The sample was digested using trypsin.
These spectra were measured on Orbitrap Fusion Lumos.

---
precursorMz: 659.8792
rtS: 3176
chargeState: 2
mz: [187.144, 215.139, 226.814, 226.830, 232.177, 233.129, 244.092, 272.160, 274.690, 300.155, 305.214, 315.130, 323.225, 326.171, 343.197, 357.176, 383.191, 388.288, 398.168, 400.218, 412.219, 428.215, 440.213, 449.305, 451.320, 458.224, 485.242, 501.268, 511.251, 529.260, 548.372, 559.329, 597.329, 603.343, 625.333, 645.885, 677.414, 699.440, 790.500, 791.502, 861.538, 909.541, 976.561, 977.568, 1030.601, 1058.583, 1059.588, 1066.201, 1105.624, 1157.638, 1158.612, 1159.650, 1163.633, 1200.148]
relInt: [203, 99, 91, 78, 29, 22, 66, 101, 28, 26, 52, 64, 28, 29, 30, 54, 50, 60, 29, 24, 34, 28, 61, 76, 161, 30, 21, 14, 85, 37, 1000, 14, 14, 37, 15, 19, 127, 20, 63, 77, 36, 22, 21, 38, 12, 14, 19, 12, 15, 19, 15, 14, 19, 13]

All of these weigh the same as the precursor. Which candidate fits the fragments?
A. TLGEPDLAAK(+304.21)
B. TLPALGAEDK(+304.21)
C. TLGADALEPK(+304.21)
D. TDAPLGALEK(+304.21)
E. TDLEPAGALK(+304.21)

Option C. Matched ions (b and y): 3 for A, 2 for B, 11 for C, 1 for D and 1 for E.

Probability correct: 99%
Labelled peaks:
187.144 → a2
215.139 → b2
244.092 → int(GAD)
272.160 → b3
300.155 → int(DAL)
305.214 → tag ion
315.130 → int(GADA)
343.197 → b4
357.176 → int(LGAD)
440.213 → b5-H2O
451.320 → y1
458.224 → b5
501.268 → a6
511.251 → b6-H2O
529.260 → b6
548.372 → y2
677.414 → y3
790.500 → y4
861.538 → y5
976.561 → y6